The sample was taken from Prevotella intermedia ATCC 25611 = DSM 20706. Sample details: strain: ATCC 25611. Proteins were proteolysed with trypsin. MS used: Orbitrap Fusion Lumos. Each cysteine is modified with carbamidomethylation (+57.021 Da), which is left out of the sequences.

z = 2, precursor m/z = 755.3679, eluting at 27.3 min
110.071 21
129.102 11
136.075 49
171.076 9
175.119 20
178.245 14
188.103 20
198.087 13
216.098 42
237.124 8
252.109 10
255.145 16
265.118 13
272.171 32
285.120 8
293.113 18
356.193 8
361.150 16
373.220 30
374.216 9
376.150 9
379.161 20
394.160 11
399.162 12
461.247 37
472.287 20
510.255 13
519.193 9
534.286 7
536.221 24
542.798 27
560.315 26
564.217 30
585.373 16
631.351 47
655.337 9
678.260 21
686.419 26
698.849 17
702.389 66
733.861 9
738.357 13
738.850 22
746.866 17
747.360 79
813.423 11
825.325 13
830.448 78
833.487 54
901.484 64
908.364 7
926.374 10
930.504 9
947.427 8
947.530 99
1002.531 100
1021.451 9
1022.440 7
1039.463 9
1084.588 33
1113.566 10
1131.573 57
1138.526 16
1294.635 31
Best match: NTYETAQAAVSQAR
Estimated probability: 99%
Matched intensity: 49%
Backbone bonds with an ion: 11 of 13
Observed mass: 1508.721 Da
Peak labels: Y immonium at 136.075 | y(1) at 175.119 | a(2) at 188.103 | b(2)-H2O at 198.087 | b(2) at 216.098 | int(TY-CO) at 237.124 | int(TY) at 265.118 | int(YE) at 293.113 | b(3)-H2O at 361.150 | y(3) at 374.216 | int(TYE-H2O) at 376.150 | b(3) at 379.161 | int(TYE) at 394.160 | y(4) at 461.247 | y(5) at 560.315 | y(6) at 631.351 | y(7) at 702.389 | y(8)-NH3 at 813.423 | y(8) at 830.448 | y(9) at 901.484 | y(10) at 1002.531 | y(11)-H2O at 1113.566 | y(11) at 1131.573 | y(12) at 1294.635